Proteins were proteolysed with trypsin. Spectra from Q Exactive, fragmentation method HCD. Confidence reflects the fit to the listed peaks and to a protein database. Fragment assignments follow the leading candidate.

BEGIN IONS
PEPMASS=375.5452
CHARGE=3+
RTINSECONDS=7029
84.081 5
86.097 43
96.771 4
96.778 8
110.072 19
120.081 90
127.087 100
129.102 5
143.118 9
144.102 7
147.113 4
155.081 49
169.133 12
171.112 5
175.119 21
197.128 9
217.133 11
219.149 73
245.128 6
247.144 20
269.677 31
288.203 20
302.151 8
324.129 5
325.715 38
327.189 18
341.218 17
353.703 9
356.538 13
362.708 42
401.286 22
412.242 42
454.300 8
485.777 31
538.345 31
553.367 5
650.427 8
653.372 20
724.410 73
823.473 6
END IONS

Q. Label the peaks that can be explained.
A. 86.097 is imm. L/I, 110.072 is imm. H, 120.081 is imm. F, 127.087 is a2, 143.118 is internal-VA-CO, 155.081 is b2, 171.112 is internal-VA, 175.119 is y1, 217.133 is internal-PF-CO, 219.149 is internal-FV-CO, 245.128 is internal-PF, 247.144 is internal-FV, 269.677 is y4^2+, 288.203 is y2, 302.151 is b3, 324.129 is internal-ADH, 327.189 is y5^2+, 353.703 is y6-H2O^2+, 356.538 is y9^3+, 362.708 is y6^2+, 401.286 is y3, 412.242 is y7^2+, 485.777 is y8^2+, 538.345 is y4, 653.372 is y5, 724.410 is y6, 823.473 is y7

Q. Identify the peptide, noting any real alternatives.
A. GPFVADHLLR
Estimated probability: 0.99